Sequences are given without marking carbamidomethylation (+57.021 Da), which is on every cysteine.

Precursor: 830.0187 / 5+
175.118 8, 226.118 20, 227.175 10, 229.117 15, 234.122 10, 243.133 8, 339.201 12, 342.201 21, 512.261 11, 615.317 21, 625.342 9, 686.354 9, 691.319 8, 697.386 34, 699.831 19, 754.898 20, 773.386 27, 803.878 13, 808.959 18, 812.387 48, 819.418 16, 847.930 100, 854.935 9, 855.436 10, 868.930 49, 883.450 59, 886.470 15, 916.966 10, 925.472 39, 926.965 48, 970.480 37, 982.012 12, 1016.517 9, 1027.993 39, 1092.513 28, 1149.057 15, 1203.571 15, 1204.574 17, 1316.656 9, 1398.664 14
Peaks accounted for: y1+ (175.118); y12++ (697.386); y13++ (754.898); y14++ (819.418); y15++ (847.930); y16++ (883.450); y17++ (926.965); y18++ (970.480); y19++ (1027.993); y20++ (1092.513); y21++ (1149.057); b4+ (512.261); b5+ (625.342); b12+ (1398.664); b12++ (699.831); b14++ (812.387); b15++ (868.930); b16++ (925.472); b17++ (982.012); b12-NH3++ (691.319); b14-NH3++ (803.878); b16-NH3++ (916.966); a2+ (234.122); int. QP (226.118); int. IL (227.175); int. LE (243.133); int. PQI (339.201)
Proposed peptide: NFLHLTDKDGEQPQILLEDSSAGEDSVHDRFIGPLPR
Reliability: 0.90
Not ruled out: none close
Mods: none | Intensity explained: 78% | From protein: Ubiquitin carboxyl-terminal hydrolase 47 (USP47, Q96K76) | Protein positions: 123-159 | Precursor neutral mass: 4145.057 Da | Residues the ladder does not order: N1-H4, T6-Q12, P13-Q14, S26-P36

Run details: The specimen is from Homo sapiens. Conditions of this sample: clinical group: histologically normal; time: fetal; material: testis; extract: basic reversed-phase peptide fractionation; method: basic reversed-phase fractionation, LTQ Orbitrap Elite; fraction: 10. Digestion protease: trypsin. Fragmentation mode: HCD.